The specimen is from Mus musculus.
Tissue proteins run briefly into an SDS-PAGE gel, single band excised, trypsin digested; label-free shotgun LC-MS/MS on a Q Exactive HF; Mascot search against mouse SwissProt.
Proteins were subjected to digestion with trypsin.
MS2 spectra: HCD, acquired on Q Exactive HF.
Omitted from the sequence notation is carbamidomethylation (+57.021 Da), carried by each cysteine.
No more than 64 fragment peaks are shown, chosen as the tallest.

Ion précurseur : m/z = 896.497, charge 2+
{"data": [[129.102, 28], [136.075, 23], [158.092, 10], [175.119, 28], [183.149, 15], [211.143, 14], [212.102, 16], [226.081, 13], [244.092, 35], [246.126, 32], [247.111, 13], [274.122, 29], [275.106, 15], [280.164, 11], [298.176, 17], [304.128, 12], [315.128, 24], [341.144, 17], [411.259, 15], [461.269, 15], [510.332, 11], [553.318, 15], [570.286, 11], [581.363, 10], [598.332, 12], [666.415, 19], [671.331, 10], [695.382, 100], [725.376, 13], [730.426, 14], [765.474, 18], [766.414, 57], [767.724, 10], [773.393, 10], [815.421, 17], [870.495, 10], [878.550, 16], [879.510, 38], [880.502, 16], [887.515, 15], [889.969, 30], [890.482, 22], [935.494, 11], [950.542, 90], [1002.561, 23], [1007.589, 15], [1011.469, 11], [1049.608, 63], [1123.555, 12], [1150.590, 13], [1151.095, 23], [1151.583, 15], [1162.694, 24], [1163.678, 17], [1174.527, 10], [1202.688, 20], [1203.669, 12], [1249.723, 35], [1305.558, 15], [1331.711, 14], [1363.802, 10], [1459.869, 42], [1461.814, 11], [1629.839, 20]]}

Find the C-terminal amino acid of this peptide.
Lysine (K).

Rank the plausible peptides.
SSSAPLSLVALAPHSVQK (0.99)

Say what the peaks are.
461.269: y4+, 598.332: y5+, 695.382: y6+, 766.414: y7+, 879.510: y8+, 950.542: y9+, 1049.608: y10+, 1162.694: y11+, 1249.723: y12+, 1459.869: y14+, 730.426: y14++, 1331.711: b14+, 129.102: y1-H2O+, 244.092: b3-H2O+, 315.128: b4-H2O+, 725.376: b8-H2O+, 183.149: internal PL-CO, 211.143: internal PL, 280.164: internal PLS-H2O, 298.176: internal PLS, 411.259: internal PLSL, 510.332: internal PLSLV, 581.363: internal PLSLVA

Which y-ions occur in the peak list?
y4, y5, y6, y7, y8, y9, y10, y11, y12 and y14.

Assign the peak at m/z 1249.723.
m/z 1249.723 is due to y12+, that is, the last 12 residues (SLVALAPHSVQK), charge 1+.